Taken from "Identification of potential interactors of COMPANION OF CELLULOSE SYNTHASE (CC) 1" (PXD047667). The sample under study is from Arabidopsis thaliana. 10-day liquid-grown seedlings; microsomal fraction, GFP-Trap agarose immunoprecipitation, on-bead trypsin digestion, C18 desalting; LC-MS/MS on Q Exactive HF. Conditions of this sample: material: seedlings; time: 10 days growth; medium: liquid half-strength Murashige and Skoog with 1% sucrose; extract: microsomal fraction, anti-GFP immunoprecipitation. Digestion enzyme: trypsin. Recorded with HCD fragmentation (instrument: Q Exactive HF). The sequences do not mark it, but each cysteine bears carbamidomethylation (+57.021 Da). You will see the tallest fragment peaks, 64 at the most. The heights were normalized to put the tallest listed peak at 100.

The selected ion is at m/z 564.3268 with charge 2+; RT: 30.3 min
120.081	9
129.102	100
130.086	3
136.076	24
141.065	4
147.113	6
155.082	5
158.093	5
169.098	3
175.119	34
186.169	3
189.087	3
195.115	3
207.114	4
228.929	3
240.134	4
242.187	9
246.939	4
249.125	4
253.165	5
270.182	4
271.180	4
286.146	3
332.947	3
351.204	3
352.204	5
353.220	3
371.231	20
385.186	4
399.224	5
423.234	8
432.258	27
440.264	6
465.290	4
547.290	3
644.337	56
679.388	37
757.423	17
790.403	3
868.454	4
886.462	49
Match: LKELPDSIGR
Estimated confidence: 99%
Runners-up: none
Mods: none
Elemental formula: C49H86N14O16
Precursor error: +3.9 ppm
Intensity explained: 45%
Cleavages seen: 6 of 9
Neutral mass: 1126.639 Da
Residues the ladder does not order: L1-K2, S7-G9
Identified fragments: y1-17 = 158.09; y1 = 175.12; b2 = 242.19; b3-18 = 353.22; b3 = 371.23; y4 = 432.26; y5 = 547.29; y6 = 644.34; y7 = 757.42; y8-18 = 868.45; y8 = 886.46